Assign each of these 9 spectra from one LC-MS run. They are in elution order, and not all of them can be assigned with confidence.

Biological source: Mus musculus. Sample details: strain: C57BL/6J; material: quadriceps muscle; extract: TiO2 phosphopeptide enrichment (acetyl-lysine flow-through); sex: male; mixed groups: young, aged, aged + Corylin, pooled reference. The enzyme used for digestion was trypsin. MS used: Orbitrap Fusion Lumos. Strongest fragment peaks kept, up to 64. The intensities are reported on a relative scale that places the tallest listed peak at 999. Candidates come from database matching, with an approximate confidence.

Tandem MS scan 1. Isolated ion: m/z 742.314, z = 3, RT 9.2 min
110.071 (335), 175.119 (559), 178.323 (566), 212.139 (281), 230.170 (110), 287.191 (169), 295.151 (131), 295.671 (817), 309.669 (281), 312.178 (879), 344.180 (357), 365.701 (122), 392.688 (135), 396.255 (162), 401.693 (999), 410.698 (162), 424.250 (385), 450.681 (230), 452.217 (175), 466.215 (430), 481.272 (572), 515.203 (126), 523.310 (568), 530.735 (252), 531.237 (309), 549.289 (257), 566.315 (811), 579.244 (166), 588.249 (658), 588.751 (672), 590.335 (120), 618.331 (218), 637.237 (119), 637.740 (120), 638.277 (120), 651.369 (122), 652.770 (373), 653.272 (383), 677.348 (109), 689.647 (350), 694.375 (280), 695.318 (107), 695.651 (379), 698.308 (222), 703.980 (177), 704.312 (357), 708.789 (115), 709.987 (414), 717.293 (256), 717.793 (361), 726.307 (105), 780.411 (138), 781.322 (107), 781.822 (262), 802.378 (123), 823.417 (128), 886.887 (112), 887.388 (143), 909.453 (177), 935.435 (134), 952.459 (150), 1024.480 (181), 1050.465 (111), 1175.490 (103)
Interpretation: [TMT6plex]-GHGHS[Phospho]DEEDEEQ[Deamidated]PRHR (prob. 0.90)
Backbone bonds with an ion: 11 of 15
Order not shown by the fragments: S5-D6, E8-D9, Q12-R14
Peaks accounted for: 110.071 [imm H], 175.119 [y1], 230.170 [intact tag], 287.191 [b1], 295.151 [y2-NH3], 309.669 [b4^2], 312.178 [y2], 344.180 [b5-H3PO4^2], 396.255 [a2], 401.693 [b6-H3PO4^2], 424.250 [b2], 450.681 [b6^2], 466.215 [b7-H3PO4^2], 481.272 [b3], 515.203 [b7^2], 530.735 [b8-H3PO4^2], 531.237 [b8-H3PO4^2 M+1], 588.249 [b9-H3PO4^2], 588.751 [b9-H3PO4^2 M+1], 590.335 [a4], 618.331 [b4], 637.237 [b9^2], 637.740 [b9^2 M+1], 652.770 [b10-H3PO4^2], 653.272 [b10-H3PO4^2 M+1], 677.348 [y5-NH3], 694.375 [y5], 717.293 [b11-H3PO4^2], 717.793 [b11-H3PO4^2 M+1], 802.378 [b6-H3PO4], 823.417 [y6], 935.435 [y7-NH3], 952.459 [y7], 1050.465 [y8-NH3], 1175.490 [b9-H3PO4]

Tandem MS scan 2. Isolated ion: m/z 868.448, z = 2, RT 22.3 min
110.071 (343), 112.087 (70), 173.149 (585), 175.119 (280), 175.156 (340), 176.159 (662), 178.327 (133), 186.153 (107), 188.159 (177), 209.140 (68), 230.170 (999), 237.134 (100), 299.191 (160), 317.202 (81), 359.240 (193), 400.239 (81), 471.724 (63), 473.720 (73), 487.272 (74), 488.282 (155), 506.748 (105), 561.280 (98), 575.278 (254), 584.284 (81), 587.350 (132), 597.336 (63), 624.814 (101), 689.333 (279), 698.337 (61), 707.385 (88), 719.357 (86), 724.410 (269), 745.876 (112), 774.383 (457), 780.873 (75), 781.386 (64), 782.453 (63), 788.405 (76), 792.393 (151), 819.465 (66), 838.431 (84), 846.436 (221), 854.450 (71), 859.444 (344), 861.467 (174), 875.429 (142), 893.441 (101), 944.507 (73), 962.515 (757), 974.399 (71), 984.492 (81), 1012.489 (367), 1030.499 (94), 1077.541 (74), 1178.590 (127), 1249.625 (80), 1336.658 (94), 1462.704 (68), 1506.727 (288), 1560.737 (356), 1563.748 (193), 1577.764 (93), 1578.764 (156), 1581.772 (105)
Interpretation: [TMT6plex]-S[Dehydrated]TSATDTHHVELAR (prob. 0.75); [TMT6plex]-ST[Dehydrated]SATDTHHVELAR (prob. 0.10)
These differ only in where the modification sits.
Peaks accounted for (first sequence): 110.071 [imm H], 112.087 [imm R-NH3], 175.119 [y1], 209.140 [int HV-CO], 230.170 [intact tag], 237.134 [int HV], 299.191 [b1], 359.240 [y3], 400.239 [b2], 487.272 [b3], 488.282 [y4], 506.748 [b8^2], 575.278 [b9^2], 587.350 [y5], 624.814 [b10^2], 689.333 [b11^2], 707.385 [y6-NH3], 719.357 [y13^2], 724.410 [y6], 745.876 [b12^2], 774.383 [b6], 781.386 [b13^2], 859.444 [prec-H2O^2], 861.467 [y7], 875.429 [b7], 944.507 [y8-H2O], 962.515 [y8], 984.492 [a8], 1012.489 [b8], 1077.541 [y9], 1178.590 [y10], 1249.625 [y11], 1336.658 [y12]

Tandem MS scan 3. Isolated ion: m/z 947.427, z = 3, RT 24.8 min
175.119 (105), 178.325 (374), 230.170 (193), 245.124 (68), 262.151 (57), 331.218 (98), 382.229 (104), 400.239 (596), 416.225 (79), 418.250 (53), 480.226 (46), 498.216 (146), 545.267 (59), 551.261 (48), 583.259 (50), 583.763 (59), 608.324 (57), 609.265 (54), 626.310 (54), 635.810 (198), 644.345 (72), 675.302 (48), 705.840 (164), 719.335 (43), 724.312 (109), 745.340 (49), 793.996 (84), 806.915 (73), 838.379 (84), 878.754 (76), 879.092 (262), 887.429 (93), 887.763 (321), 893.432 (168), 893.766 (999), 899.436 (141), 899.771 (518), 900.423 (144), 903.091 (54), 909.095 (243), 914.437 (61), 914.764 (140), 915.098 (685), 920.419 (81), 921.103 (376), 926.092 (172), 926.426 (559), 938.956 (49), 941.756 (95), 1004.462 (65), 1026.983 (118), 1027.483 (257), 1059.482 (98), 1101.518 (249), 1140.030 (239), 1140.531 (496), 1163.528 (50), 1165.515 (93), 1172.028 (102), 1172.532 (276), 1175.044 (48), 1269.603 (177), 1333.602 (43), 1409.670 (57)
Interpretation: [TMT6plex]-TS[Phospho]PEPQREN[Deamidated]ASPAPGTTAEEAM[Oxidation]SR (prob. 0.70); [TMT6plex]-TS[Phospho]PEPQ[Deamidated]RENASPAPGTTAEEAM[Oxidation]SR (prob. 0.20)
Peaks accounted for (first sequence): 175.119 [y1], 230.170 [intact tag], 245.124 [y2-NH3], 262.151 [y2], 331.218 [b1], 400.239 [b2-H3PO4], 416.225 [y4-CH4SO], 480.226 [y4], 498.216 [b2], 545.267 [y5-CH4SO], 551.261 [y11-CH4SO^2], 583.259 [y11^2], 583.763 [y11^2 M+1], 609.265 [y5], 626.310 [b9-H3PO4^2], 675.302 [b9^2], 724.312 [b4], 838.379 [b13^2], 914.764 [prec-H3PO4^3], 926.092 [prec-CH4SO^3], 941.756 [prec-NH3^3], 1004.462 [y10-CH4SO], 1101.518 [y11-CH4SO], 1140.030 [y22-CH4SO^2], 1140.531 [y22-CH4SO^2 M+1], 1165.515 [y11], 1172.028 [y22^2], 1172.532 [y22^2 M+1], 1269.603 [y13-CH4SO], 1333.602 [y13]

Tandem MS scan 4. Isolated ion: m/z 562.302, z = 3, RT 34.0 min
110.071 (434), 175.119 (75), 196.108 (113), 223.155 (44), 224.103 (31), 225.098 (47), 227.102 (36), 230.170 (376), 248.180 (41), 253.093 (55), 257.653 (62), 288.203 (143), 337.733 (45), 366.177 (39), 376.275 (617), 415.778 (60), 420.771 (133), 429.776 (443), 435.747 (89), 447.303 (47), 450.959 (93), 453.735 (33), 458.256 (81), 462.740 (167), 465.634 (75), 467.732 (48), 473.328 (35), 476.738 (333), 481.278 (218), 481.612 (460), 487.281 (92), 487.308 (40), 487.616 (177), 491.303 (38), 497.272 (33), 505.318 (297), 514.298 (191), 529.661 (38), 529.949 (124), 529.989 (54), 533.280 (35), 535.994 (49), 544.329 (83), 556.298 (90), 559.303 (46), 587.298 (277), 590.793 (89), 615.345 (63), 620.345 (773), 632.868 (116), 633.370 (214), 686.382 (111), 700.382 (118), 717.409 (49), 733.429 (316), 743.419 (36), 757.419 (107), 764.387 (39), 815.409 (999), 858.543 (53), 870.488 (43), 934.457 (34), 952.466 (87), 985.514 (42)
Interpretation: [TMT6plex]-NNQ[Deamidated]IDHIDEK[TMT6plex] (prob. 0.95)
Backbone bonds with an ion: 8 of 9
Order not shown by the fragments: N1-N2
Peaks accounted for: 110.071 [imm H], 225.098 [int DH-CO], 230.170 [intact tag], 253.093 [int DH], 366.177 [int IDH], 376.275 [y1], 435.747 [y5^2], 458.256 [b2], 467.732 [b6-H2O^2], 476.738 [b6^2], 487.308 [y2-H2O], 505.318 [y2], 533.280 [b7^2], 556.298 [prec-H2O^3], 559.303 [a3], 587.298 [b3], 590.793 [b8^2], 620.345 [y3], 700.382 [b4], 733.429 [y4], 815.409 [b5], 870.488 [y5], 934.457 [b6-H2O], 952.466 [b6], 985.514 [y6]

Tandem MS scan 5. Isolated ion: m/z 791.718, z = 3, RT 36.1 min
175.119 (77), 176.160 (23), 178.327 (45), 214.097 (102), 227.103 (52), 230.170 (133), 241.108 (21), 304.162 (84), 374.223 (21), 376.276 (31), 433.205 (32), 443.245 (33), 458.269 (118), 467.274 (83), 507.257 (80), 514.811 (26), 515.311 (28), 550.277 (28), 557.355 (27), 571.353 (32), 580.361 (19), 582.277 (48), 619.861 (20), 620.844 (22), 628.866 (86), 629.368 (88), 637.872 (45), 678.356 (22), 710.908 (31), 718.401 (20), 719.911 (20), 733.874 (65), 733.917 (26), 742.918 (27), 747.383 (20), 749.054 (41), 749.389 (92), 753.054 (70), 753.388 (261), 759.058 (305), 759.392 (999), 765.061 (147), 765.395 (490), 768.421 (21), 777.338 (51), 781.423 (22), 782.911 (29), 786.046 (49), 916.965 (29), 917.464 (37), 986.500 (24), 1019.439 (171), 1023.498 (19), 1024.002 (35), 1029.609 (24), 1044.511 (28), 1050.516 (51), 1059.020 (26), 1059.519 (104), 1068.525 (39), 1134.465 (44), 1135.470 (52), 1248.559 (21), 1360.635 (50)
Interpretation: [TMT6plex]-GSSK[TMT6plex]DLLDNQS[Phospho]QEEQ[Deamidated]R (prob. 0.50); [TMT6plex]-GSS[Phospho]K[TMT6plex]DLLDNQSQEEQR isolated at M+1 (prob. 0.15)
Peaks accounted for (first sequence): 175.119 [y1], 230.170 [intact tag], 304.162 [y2], 374.223 [b2], 433.205 [y3], 443.245 [b3-H2O], 458.269 [b5-H2O^2], 467.274 [b5^2], 514.811 [b6-H2O^2], 515.311 [b6-H2O^2 M+1], 571.353 [b7-H2O^2], 580.361 [b7^2], 628.866 [b8-H2O^2], 629.368 [b8-H2O^2 M+1], 637.872 [b8^2], 759.058 [prec-H3PO4^3], 786.046 [prec-NH3^3], 986.500 [b14-H3PO4^2]

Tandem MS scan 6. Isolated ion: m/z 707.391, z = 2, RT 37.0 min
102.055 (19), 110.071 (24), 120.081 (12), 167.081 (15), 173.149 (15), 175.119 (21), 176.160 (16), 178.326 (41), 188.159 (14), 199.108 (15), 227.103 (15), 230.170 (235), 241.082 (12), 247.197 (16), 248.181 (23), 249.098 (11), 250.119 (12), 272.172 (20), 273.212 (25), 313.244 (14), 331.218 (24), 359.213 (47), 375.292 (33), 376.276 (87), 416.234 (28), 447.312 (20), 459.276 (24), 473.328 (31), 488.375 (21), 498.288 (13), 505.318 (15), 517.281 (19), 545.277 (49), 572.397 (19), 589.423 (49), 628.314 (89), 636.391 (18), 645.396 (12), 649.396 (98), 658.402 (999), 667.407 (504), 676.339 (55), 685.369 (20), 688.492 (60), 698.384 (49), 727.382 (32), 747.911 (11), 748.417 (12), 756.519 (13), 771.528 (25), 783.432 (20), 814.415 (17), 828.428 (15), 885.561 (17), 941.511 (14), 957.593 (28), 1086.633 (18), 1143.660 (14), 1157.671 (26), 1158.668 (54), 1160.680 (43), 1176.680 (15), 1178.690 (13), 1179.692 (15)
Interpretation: [TMT6plex]-DQITC[Trioxidation]ISK[TMT6plex] (prob. 0.40)
Peaks accounted for: 230.170 [intact tag], 376.276 [y1], 698.384 [prec-H2O^2], 727.382 [y4], 828.428 [y5], 941.511 [y6]

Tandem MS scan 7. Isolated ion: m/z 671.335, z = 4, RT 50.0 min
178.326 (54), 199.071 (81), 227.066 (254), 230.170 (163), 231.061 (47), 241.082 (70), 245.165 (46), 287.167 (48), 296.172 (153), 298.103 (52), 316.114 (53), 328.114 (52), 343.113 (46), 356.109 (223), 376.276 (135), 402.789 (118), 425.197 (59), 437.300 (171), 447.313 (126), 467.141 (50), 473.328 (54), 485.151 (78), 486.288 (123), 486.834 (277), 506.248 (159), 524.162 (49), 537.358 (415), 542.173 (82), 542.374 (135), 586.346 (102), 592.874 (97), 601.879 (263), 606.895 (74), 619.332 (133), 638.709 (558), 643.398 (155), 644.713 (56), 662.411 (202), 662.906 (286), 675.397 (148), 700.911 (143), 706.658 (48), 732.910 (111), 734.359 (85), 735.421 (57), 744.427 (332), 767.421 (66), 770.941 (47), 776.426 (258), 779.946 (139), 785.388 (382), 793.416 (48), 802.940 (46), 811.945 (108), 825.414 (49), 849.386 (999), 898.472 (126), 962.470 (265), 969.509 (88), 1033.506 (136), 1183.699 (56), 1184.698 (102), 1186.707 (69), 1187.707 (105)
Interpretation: [TMT6plex]-M[Oxidation]EIDDMAS[Phospho]N[Deamidated]IETVSK[TMT6plex]SK[TMT6plex] (prob. 0.25); [TMT6plex]-M[Oxidation]EIDDMAS[Phospho]NIETVSK[TMT6plex]SK[TMT6plex] isolated at M+1 (prob. 0.10); [TMT6plex]-M[Oxidation]EIDDMASNIET[Phospho]VSK[TMT6plex]SK[TMT6plex] isolated at M+1 (prob. 0.05); [TMT6plex]-M[Oxidation]EIDDMASNIETVSK[TMT6plex]S[Phospho]K[TMT6plex] isolated at M+1 (prob. 0.05)
Peaks accounted for (first sequence): 230.170 [intact tag], 376.276 [y1], 506.248 [b2], 619.332 [b3], 734.359 [b4], 785.388 [b5-CH4SO], 849.386 [b5]

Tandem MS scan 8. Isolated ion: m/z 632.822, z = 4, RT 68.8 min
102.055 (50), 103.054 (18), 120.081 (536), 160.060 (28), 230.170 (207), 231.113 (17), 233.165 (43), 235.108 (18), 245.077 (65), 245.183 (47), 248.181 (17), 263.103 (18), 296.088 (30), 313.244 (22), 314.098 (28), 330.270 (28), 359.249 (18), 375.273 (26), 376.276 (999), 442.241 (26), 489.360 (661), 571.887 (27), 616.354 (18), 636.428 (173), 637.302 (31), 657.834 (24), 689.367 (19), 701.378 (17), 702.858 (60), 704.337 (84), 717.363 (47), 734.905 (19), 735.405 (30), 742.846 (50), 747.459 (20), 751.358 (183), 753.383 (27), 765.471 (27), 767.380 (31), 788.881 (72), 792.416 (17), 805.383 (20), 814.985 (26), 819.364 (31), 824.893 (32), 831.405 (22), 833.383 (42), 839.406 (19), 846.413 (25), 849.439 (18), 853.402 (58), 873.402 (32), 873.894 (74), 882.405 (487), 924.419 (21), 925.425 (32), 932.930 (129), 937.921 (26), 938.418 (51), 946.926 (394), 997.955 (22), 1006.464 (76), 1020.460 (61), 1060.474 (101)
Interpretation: [TMT6plex]-DGDK[Lactyl]NNDGRIDFDEFLK[TMT6plex] (prob. 0.70)
Peaks accounted for: 102.055 [imm E], 120.081 [imm F], 230.170 [intact tag], 235.108 [int DF-CO], 245.077 [int DE], 245.183 [y2^2], 263.103 [int DF], 359.249 [y1-NH3], 376.276 [y1], 442.241 [int DGRI], 489.360 [y2], 636.428 [y3], 637.302 [b9^2], 689.367 [a4], 717.363 [b4], 734.905 [y10^2], 735.405 [y10^2 M+1], 742.846 [b11-NH3^2], 747.459 [y4-H2O], 751.358 [b11^2], 765.471 [y4], 792.416 [y11^2], 824.893 [b12^2], 831.405 [b5], 849.439 [y12^2], 873.402 [b13-H2O^2], 873.894 [b13-NH3^2], 882.405 [b13^2], 937.921 [b14-H2O^2], 938.418 [b14-NH3^2], 946.926 [b14^2], 1020.460 [b15^2], 1060.474 [b7]

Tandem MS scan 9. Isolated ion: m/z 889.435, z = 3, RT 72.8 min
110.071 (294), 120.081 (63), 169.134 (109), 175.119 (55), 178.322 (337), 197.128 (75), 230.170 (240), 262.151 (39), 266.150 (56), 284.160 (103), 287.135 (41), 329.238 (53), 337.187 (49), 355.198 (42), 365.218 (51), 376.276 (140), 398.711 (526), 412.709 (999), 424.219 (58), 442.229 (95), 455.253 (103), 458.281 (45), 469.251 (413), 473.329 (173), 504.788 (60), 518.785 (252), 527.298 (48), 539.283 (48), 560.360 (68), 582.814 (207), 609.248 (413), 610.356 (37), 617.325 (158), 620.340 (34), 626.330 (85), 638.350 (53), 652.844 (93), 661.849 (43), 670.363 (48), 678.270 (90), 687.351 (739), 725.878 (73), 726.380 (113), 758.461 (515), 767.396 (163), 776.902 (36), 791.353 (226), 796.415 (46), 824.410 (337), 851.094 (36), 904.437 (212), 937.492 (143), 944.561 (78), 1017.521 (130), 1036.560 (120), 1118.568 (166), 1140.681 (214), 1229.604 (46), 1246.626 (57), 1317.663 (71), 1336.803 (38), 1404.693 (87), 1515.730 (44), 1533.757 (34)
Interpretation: [TMT6plex]-VENN[Deamidated]HLVQSAQT[Phospho]LLLSPC[Methylthio]TSR (prob. 0.65); [TMT6plex]-VEN[Deamidated]NHLVQSAQT[Phospho]LLLSPC[Methylthio]TSR (prob. 0.25)
Peaks accounted for (first sequence): 110.071 [imm H], 175.119 [y1], 230.170 [intact tag], 262.151 [y2], 287.135 [int QSA], 329.238 [b1], 412.709 [b5^2], 458.281 [b2], 469.251 [b6^2], 518.785 [b7^2], 582.814 [b8^2], 609.248 [y5], 617.325 [b9-H2O^2], 626.330 [b9^2], 652.844 [b10-H2O^2], 661.849 [b10^2], 678.270 [y6-H2O], 687.351 [b4], 725.878 [b11^2], 726.380 [b11^2 M+1], 767.396 [b12-H3PO4^2], 791.353 [y7-H2O], 796.415 [a5], 824.410 [b5], 904.437 [y8-H2O], 937.492 [b6], 1017.521 [y9-H2O], 1036.560 [b7], 1118.568 [y10-H3PO4], 1246.626 [y11-H3PO4], 1317.663 [y12-H3PO4], 1404.693 [y13-H3PO4]